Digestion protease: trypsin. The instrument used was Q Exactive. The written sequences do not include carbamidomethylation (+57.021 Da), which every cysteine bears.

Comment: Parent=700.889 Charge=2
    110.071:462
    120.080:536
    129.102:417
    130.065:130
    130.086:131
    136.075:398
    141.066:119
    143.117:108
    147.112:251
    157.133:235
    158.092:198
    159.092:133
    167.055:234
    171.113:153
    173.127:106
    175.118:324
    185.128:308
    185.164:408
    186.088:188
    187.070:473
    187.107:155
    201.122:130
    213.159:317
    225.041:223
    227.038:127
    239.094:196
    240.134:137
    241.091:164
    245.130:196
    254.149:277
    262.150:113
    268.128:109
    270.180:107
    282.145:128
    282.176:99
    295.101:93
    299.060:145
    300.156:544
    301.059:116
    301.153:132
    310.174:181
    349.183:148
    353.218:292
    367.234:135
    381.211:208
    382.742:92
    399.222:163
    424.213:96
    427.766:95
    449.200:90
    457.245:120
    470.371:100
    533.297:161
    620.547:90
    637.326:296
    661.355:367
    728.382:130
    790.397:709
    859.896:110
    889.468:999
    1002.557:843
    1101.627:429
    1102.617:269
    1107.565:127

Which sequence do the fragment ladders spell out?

A precursor at m/z 700.889 with charge 2+ means a neutral mass of 1399.763 Da.

y series, read from the C-terminus, starting from water plus a proton (19.018):
y1 175.118: +156.100 = R
y2 262.150: +87.032 = S
y3 349.183: +87.033 = S
y5 533.297: +184.114 = a gap, perhaps A + L/I
y6 661.355: +128.058 = Q
y7 790.397: +129.042 = E
y8 889.468: +99.071 = V
y9 1002.557: +113.089 = L/I
y10 1101.627: +99.070 = V
Beyond the last y ion, up to the whole peptide (MH+): 299.14 = a gap, perhaps L/I + W

b series from the N-terminal end, starting value H+ (1.007):
b? 187.070: +186.063 = a gap, perhaps W, or A + D, or E + G
b? 300.156: +113.086 = L/I
b? 399.222: +99.066 = V

So far the sequence reads [gap 186.063]LVLVEQ[gap 184.114]SSR, with masses in place of the unread parts. Leu and Ile weigh the same, so both are written L.

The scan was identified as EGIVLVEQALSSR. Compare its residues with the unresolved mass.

Gap 186.063 -> EG (186.064)
Gap 184.114 -> AL (184.121)
Peptide mass: 1399.767 Da (calculated).

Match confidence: very high
Fragment annotation: y1-NH3 at 158.092, y1 at 175.118, b2 at 187.070, y2 at 262.150, GIV internal at 270.180, b3-H2O at 282.145, b3 at 300.156, y3 at 349.183, b4-H2O at 381.211, b4 at 399.222, y5 at 533.297, y6 at 661.355, y7 at 790.397, y8 at 889.468, y9 at 1002.557, y10 at 1101.627